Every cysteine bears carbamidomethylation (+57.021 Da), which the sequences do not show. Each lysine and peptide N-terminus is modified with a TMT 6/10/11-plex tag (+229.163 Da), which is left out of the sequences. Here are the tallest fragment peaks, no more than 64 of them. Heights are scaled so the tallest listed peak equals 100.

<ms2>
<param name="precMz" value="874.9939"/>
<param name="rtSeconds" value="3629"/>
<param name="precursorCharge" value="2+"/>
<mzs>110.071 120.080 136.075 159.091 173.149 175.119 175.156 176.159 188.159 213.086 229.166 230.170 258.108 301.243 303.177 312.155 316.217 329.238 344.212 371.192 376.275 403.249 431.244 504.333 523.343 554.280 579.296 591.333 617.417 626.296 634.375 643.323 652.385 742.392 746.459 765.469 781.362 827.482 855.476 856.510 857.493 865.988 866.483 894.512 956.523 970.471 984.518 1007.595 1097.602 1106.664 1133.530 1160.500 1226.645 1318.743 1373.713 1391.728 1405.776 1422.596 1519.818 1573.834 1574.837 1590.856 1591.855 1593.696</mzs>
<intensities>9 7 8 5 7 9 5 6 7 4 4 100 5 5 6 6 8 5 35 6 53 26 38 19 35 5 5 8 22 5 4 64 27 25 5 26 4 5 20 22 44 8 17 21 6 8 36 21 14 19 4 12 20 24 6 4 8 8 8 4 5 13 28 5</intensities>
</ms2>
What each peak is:
120.08: F immonium
213.09: int PD
230.17: cleaved tag
312.16: int PDV
316.22: a1
344.21: b1
376.28: y1
403.25: a2
431.24: b2
523.34: y2
554.28: int PDVLE
626.30: b4-17
634.38: y3-18
643.32: b4
652.39: y3
742.39: b5
765.47: y4
827.48: a6
855.48: b6
865.99: precursor-18^2
866.48: precursor-17^2
894.51: y5
956.52: a7
984.52: b7
1007.60: y6
1097.60: b8
1106.66: y7
1226.65: b9
1318.74: y9
1373.71: b10
1405.78: y10
Possible peptides: {"NSPDVLEIEFK": "99%"}
Modifications: only the fixed ones | Calculated monoisotopic mass: 1747.9762 Da | Explained intensity: 69% | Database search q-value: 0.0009 | Protein: Argininosuccinate synthase (Ass1, P16460) | Protein positions: 218-228 | Protein's organism: Mus musculus | Measured neutral mass: 1747.973 Da

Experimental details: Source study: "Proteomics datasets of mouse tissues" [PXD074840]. Organism: Mus musculus. Conditions of this sample: strain: C57BL/6N; sex: male and female mixed in TMT set. The digest was prepared with trypsin. Spectra from Orbitrap Exploris 240, fragmentation method HCD.